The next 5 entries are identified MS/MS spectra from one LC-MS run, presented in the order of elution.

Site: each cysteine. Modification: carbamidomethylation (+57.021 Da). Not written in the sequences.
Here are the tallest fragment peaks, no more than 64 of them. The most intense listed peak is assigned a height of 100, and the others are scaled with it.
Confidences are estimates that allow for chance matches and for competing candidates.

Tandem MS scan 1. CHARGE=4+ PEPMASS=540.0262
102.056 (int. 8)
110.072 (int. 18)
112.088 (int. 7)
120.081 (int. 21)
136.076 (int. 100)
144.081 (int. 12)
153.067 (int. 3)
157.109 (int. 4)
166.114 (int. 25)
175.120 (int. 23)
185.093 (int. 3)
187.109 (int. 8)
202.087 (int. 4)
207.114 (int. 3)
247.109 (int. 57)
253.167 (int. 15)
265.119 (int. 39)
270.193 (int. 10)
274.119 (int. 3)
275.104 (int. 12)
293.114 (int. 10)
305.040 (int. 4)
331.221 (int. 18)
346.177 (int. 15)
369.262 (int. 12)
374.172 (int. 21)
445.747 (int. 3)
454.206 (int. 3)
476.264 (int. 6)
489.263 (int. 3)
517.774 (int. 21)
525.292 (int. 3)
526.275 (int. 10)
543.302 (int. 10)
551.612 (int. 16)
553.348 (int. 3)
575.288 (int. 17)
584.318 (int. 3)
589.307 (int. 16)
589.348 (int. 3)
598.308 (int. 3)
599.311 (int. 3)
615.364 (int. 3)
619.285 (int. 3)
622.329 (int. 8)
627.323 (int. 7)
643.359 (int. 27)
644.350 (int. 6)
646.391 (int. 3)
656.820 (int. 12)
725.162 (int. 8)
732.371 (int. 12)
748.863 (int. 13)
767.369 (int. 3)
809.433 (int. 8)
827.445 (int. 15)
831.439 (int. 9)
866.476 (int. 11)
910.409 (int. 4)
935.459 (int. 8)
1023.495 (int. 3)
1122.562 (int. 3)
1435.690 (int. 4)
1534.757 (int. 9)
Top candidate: EYVLRPSYN[Deamidated]GSFVTPDRR
Confidence: 99%
Alternatives: n/a
Chemical formula: C96H145N27O30 | Theoretical neutral mass: 2156.0651 Da | Species: Homo sapiens
Marked peaks:
102.056 (int. 8) a1+
110.072 (int. 18) ?
112.088 (int. 7) immonium R-NH3
120.081 (int. 21) immonium F
136.076 (int. 100) immonium Y
144.081 (int. 12) ?
153.067 (int. 3) ?
157.109 (int. 4) y1-H2O+
166.114 (int. 25) y2++
175.120 (int. 23) y1+
185.093 (int. 3) internal-PS
187.109 (int. 8) ?
202.087 (int. 4) ?
207.114 (int. 3) ?
247.109 (int. 57) ?
253.167 (int. 15) ?
265.119 (int. 39) a2+
270.193 (int. 10) internal-LR
274.119 (int. 3) ?
275.104 (int. 12) b2-H2O+
293.114 (int. 10) b2+
305.040 (int. 4) ?
331.221 (int. 18) y2+
346.177 (int. 15) ?
369.262 (int. 12) internal-VLR
374.172 (int. 21) b3-H2O+
445.747 (int. 3) y7++
454.206 (int. 3) ?
476.264 (int. 6) ?
489.263 (int. 3) y8++
517.774 (int. 21) y9++
525.292 (int. 3) y4-H2O+
526.275 (int. 10) y4-NH3+
543.302 (int. 10) y4+
551.612 (int. 16) y14+++
553.348 (int. 3) ?
575.288 (int. 17) y10++
584.318 (int. 3) ?
589.307 (int. 16) y15+++
589.348 (int. 3) ?
598.308 (int. 3) ?
599.311 (int. 3) ?
615.364 (int. 3) ?
619.285 (int. 3) ?
622.329 (int. 8) y16+++
627.323 (int. 7) y5-NH3+
643.359 (int. 27) b5-H2O+
644.350 (int. 6) y5+
646.391 (int. 3) ?
656.820 (int. 12) y11++
725.162 (int. 8) ?
732.371 (int. 12) ?
748.863 (int. 13) y13++
767.369 (int. 3) ?
809.433 (int. 8) ?
827.445 (int. 15) b7-H2O+
831.439 (int. 9) ?
866.476 (int. 11) ?
910.409 (int. 4) ?
935.459 (int. 8) ?
1023.495 (int. 3) ?
1122.562 (int. 3) ?
1435.690 (int. 4) ?
1534.757 (int. 9) ?

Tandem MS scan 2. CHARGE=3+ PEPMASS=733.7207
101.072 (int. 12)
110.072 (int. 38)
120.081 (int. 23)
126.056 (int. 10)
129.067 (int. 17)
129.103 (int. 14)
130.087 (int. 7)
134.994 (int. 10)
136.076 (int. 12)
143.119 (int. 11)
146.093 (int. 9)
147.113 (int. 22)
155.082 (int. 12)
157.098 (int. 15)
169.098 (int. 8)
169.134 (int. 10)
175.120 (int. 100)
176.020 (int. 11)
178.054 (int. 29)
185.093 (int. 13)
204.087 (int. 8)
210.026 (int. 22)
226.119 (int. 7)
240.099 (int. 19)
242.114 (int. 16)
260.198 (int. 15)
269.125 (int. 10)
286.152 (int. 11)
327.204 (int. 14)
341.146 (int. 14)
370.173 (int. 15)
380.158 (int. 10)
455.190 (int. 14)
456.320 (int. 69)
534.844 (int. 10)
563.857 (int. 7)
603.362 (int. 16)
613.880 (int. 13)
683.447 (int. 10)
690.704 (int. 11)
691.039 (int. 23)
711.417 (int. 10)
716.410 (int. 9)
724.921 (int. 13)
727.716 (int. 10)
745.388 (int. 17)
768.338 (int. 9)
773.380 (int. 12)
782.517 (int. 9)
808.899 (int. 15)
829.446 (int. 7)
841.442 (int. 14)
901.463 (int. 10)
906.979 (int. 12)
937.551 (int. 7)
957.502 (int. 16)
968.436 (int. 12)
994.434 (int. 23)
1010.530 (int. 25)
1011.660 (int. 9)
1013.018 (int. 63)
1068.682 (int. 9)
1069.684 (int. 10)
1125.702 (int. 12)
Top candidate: ERLALAGPQLRPEMSYPDR
Confidence: 90%
Alternatives: n/a
Chemical formula: C95H155N29O29S | Theoretical neutral mass: 2198.1266 Da | Species: Homo sapiens
Marked peaks:
101.072 (int. 12) immonium Q
110.072 (int. 38) ?
120.081 (int. 23) ?
126.056 (int. 10) ?
129.067 (int. 17) ?
129.103 (int. 14) ?
130.087 (int. 7) ?
134.994 (int. 10) ?
136.076 (int. 12) immonium Y
143.119 (int. 11) ?
146.093 (int. 9) ?
147.113 (int. 22) ?
155.082 (int. 12) ?
157.098 (int. 15) ?
169.098 (int. 8) ?
169.134 (int. 10) ?
175.120 (int. 100) y1+
176.020 (int. 11) ?
178.054 (int. 29) ?
185.093 (int. 13) ?
204.087 (int. 8) ?
210.026 (int. 22) ?
226.119 (int. 7) internal-AGP
240.099 (int. 19) ?
242.114 (int. 16) ?
260.198 (int. 15) ?
269.125 (int. 10) b2-NH3+
286.152 (int. 11) b2+
327.204 (int. 14) ?
341.146 (int. 14) ?
370.173 (int. 15) y3-NH3+
380.158 (int. 10) ?
455.190 (int. 14) ?
456.320 (int. 69) ?
534.844 (int. 10) ?
563.857 (int. 7) ?
603.362 (int. 16) b11++
613.880 (int. 13) ?
683.447 (int. 10) ?
690.704 (int. 11) y18+++
691.039 (int. 23) y18+++ 13C
711.417 (int. 10) b7+
716.410 (int. 9) b13++
724.921 (int. 13) ?
727.716 (int. 10) p-H2O+++
745.388 (int. 17) ?
768.338 (int. 9) y6+
773.380 (int. 12) y13++
782.517 (int. 9) ?
808.899 (int. 15) y14++
829.446 (int. 7) ?
841.442 (int. 14) ?
901.463 (int. 10) ?
906.979 (int. 12) b16++
937.551 (int. 7) ?
957.502 (int. 16) y17++
968.436 (int. 12) ?
994.434 (int. 23) y8+
1010.530 (int. 25) ?
1011.660 (int. 9) ?
1013.018 (int. 63) b18++
1068.682 (int. 9) ?
1069.684 (int. 10) ?
1125.702 (int. 12) ?

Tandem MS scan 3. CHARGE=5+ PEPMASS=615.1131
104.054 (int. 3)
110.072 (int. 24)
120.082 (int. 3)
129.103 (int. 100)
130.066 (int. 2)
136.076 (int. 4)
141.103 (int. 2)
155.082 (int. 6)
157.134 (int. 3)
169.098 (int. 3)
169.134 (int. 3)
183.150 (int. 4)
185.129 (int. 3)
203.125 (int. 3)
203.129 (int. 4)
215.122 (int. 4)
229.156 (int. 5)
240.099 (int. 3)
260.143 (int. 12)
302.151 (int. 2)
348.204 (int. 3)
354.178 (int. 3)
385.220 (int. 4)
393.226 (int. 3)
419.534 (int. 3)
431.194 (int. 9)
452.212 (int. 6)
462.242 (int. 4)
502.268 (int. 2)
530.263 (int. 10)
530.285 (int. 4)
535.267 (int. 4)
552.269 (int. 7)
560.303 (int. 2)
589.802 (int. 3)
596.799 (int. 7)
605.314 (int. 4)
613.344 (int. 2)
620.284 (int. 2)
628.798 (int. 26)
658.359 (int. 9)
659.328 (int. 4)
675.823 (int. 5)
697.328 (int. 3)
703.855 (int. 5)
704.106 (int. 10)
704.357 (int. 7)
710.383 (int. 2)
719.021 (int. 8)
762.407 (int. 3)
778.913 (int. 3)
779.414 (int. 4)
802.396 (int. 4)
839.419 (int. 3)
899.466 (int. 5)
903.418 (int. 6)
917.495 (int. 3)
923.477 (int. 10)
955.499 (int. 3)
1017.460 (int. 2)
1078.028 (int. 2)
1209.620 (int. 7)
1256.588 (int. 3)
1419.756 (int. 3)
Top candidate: MKPGFEVKPPELDPLHPAANPM[Oxidation]EHFAR
Confidence: 90%
Alternatives: n/a
Chemical formula: C139H211N37O38S2 | Theoretical neutral mass: 3070.5157 Da | Species: Homo sapiens
Marked peaks:
104.054 (int. 3) immonium M
110.072 (int. 24) immonium H
120.082 (int. 3) immonium F
129.103 (int. 100) ?
130.066 (int. 2) ?
136.076 (int. 4) ?
141.103 (int. 2) ?
155.082 (int. 6) ?
157.134 (int. 3) ?
169.098 (int. 3) ?
169.134 (int. 3) ?
183.150 (int. 4) ?
185.129 (int. 3) ?
203.125 (int. 3) ?
203.129 (int. 4) ?
215.122 (int. 4) ?
229.156 (int. 5) ?
240.099 (int. 3) ?
260.143 (int. 12) b2+
302.151 (int. 2) internal-PGF
348.204 (int. 3) internal-PLH
354.178 (int. 3) internal-PAAN
385.220 (int. 4) ?
393.226 (int. 3) y3+
419.534 (int. 3) y11+++
431.194 (int. 9) internal-PGFE
452.212 (int. 6) y7++
462.242 (int. 4) ?
502.268 (int. 2) ?
530.263 (int. 10) internal-PGFEV
530.285 (int. 4) y4+
535.267 (int. 4) y14+++
552.269 (int. 7) internal-PPELD
560.303 (int. 2) b15+++
589.802 (int. 3) ?
596.799 (int. 7) y11-CH4SO++
605.314 (int. 4) ?
613.344 (int. 2) ?
620.284 (int. 2) y11-NH3++
628.798 (int. 26) y11++
658.359 (int. 9) internal-PGFEVK
659.328 (int. 4) y5+
675.823 (int. 5) ?
697.328 (int. 3) y12++
703.855 (int. 5) ?
704.106 (int. 10) ?
704.357 (int. 7) ?
710.383 (int. 2) ?
719.021 (int. 8) y19+++
762.407 (int. 3) ?
778.913 (int. 3) ?
779.414 (int. 4) ?
802.396 (int. 4) y14++
839.419 (int. 3) y7-CH4SO+
899.466 (int. 5) ?
903.418 (int. 6) y7+
917.495 (int. 3) b8+
923.477 (int. 10) ?
955.499 (int. 3) ?
1017.460 (int. 2) y8+
1078.028 (int. 2) y19++
1209.620 (int. 7) ?
1256.588 (int. 3) y11+
1419.756 (int. 3) ?

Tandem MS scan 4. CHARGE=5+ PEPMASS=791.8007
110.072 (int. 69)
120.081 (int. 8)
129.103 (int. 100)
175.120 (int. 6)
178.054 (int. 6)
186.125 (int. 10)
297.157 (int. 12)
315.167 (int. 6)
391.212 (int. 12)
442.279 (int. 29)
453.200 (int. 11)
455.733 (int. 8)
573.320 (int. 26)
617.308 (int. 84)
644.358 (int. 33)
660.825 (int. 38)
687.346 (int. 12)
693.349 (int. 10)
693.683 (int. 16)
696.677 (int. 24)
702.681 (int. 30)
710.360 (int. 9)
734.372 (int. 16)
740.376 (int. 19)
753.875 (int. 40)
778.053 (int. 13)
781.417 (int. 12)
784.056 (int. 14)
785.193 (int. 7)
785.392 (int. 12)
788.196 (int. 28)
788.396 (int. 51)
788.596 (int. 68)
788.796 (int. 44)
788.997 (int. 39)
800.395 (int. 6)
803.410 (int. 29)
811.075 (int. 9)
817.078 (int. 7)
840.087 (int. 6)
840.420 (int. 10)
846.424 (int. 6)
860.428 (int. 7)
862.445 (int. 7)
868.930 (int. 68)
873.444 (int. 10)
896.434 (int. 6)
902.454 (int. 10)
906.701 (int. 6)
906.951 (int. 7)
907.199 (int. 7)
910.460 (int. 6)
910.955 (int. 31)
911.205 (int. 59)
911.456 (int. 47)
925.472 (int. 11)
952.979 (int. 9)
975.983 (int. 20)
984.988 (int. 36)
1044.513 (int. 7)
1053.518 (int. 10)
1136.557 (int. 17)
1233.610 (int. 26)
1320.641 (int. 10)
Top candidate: EGKPINLSHREDLAYMNHIMVSVSPPEEHAMPIGR
Confidence: 99%
Alternatives: n/a
Chemical formula: C171H272N50O52S3 | Theoretical neutral mass: 3953.9339 Da | Species: Homo sapiens
Marked peaks:
110.072 (int. 69) immonium H
120.081 (int. 8) ?
129.103 (int. 100) ?
175.120 (int. 6) y1+
178.054 (int. 6) ?
186.125 (int. 10) internal-GK
297.157 (int. 12) b3-H2O+
315.167 (int. 6) b3+
391.212 (int. 12) y7++
442.279 (int. 29) y4+
453.200 (int. 11) internal-PPEE
455.733 (int. 8) y8++
573.320 (int. 26) y5+
617.308 (int. 84) y11++
644.358 (int. 33) y6+
660.825 (int. 38) y12++
687.346 (int. 12) ?
693.349 (int. 10) ?
693.683 (int. 16) ?
696.677 (int. 24) ?
702.681 (int. 30) b18+++
710.360 (int. 9) y13++
734.372 (int. 16) ?
740.376 (int. 19) b19+++
753.875 (int. 40) y14++
778.053 (int. 13) ?
781.417 (int. 12) y7+
784.056 (int. 14) b20+++
785.193 (int. 7) ?
785.392 (int. 12) ?
788.196 (int. 28) p-H2O^5
788.396 (int. 51) p-NH3^5
788.596 (int. 68) p-NH3^5 13C
788.796 (int. 44) p-NH3^5 13C2
788.997 (int. 39) p-NH3^5 13C3
800.395 (int. 6) ?
803.410 (int. 29) y15++
811.075 (int. 9) ?
817.078 (int. 7) b21+++
840.087 (int. 6) ?
840.420 (int. 10) ?
846.424 (int. 6) ?
860.428 (int. 7) y23+++
862.445 (int. 7) b15++
868.930 (int. 68) y16++
873.444 (int. 10) ?
896.434 (int. 6) ?
902.454 (int. 10) ?
906.701 (int. 6) ?
906.951 (int. 7) ?
907.199 (int. 7) ?
910.460 (int. 6) y8+
910.955 (int. 31) ?
911.205 (int. 59) ?
911.456 (int. 47) ?
925.472 (int. 11) y17++
952.979 (int. 9) ?
975.983 (int. 20) b17-H2O++
984.988 (int. 36) b17++
1044.513 (int. 7) b18-H2O++
1053.518 (int. 10) b18++
1136.557 (int. 17) y10+
1233.610 (int. 26) y11+
1320.641 (int. 10) y12+

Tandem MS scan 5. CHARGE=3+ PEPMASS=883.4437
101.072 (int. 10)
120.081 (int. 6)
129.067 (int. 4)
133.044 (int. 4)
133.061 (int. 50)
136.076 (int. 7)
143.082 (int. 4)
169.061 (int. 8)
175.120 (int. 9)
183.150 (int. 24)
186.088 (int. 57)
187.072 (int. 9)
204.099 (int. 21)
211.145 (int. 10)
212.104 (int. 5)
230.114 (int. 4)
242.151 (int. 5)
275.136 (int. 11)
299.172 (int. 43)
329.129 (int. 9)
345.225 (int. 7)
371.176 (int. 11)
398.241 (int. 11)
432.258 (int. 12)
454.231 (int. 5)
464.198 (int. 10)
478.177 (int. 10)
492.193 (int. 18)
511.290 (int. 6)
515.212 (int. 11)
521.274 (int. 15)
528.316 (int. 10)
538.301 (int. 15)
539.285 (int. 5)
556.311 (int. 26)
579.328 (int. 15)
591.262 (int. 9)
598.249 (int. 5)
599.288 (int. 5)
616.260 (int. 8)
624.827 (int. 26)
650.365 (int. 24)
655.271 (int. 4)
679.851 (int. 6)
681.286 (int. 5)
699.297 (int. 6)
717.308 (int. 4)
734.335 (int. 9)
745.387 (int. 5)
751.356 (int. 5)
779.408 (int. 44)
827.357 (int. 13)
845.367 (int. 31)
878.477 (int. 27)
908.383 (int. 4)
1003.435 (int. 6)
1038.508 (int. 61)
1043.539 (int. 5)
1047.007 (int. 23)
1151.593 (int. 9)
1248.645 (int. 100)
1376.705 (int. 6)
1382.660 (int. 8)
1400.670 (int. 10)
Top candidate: GQIVGTPGSSGETTQPICVEAFSGLR
Confidence: 99%
Alternatives: n/a
Chemical formula: C112H182N32O40S | Theoretical neutral mass: 2647.2912 Da | Species: Homo sapiens
Marked peaks:
101.072 (int. 10) immonium Q
120.081 (int. 6) immonium F
129.067 (int. 4) ?
133.044 (int. 4) immonium C(cam)
133.061 (int. 50) ?
136.076 (int. 7) ?
143.082 (int. 4) ?
169.061 (int. 8) b2-NH3+
175.120 (int. 9) y1+
183.150 (int. 24) internal-PI-CO
186.088 (int. 57) b2+
187.072 (int. 9) internal-GE
204.099 (int. 21) ?
211.145 (int. 10) internal-PI
212.104 (int. 5) internal-TQ-H2O
230.114 (int. 4) internal-TQ
242.151 (int. 5) internal-QI
275.136 (int. 11) ?
299.172 (int. 43) b3+
329.129 (int. 9) ?
345.225 (int. 7) y3+
371.176 (int. 11) internal-PIC
398.241 (int. 11) b4+
432.258 (int. 12) y4+
454.231 (int. 5) ?
464.198 (int. 10) ?
478.177 (int. 10) ?
492.193 (int. 18) ?
511.290 (int. 6) ?
515.212 (int. 11) internal-PGSSGE
521.274 (int. 15) ?
528.316 (int. 10) a6+
538.301 (int. 15) b6-H2O+
539.285 (int. 5) b6-NH3+
556.311 (int. 26) b6+
579.328 (int. 15) y5+
591.262 (int. 9) ?
598.249 (int. 5) ?
599.288 (int. 5) internal-PICVE
616.260 (int. 8) ?
624.827 (int. 26) y11++
650.365 (int. 24) y6+
655.271 (int. 4) ?
679.851 (int. 6) y12-H2O++
681.286 (int. 5) ?
699.297 (int. 6) ?
717.308 (int. 4) ?
734.335 (int. 9) ?
745.387 (int. 5) ?
751.356 (int. 5) ?
779.408 (int. 44) y7+
827.357 (int. 13) ?
845.367 (int. 31) ?
878.477 (int. 27) y8+
908.383 (int. 4) ?
1003.435 (int. 6) ?
1038.508 (int. 61) y9+
1043.539 (int. 5) ?
1047.007 (int. 23) y20++
1151.593 (int. 9) y10+
1248.645 (int. 100) y11+
1376.705 (int. 6) y12+
1382.660 (int. 8) b15-H2O+
1400.670 (int. 10) b15+

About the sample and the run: The sample under study is from Homo sapiens. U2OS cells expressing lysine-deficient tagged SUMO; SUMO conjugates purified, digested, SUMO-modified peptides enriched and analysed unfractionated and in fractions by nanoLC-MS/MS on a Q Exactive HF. Sample conditions: strain: U2OS; material: cells; method: Q Exactive HF; fraction: F2. The peptides result from digestion with trypsin. The peptide ions were fragmented by HCD.